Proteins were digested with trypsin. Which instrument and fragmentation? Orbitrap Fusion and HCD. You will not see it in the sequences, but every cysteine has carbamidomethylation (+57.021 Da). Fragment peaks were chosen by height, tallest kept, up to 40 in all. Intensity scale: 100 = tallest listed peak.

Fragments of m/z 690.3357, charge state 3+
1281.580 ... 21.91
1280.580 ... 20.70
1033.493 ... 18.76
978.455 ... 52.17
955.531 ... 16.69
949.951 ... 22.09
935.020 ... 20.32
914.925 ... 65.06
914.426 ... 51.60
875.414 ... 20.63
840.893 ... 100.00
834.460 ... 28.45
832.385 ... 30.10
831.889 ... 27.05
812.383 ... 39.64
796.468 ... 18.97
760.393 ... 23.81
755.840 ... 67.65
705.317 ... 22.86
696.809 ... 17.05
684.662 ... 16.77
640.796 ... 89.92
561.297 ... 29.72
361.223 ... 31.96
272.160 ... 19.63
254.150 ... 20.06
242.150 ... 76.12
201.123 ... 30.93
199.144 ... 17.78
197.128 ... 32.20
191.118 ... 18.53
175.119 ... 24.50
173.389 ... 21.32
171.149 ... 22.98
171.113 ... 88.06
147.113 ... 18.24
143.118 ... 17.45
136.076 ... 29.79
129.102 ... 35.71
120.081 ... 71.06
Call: not identified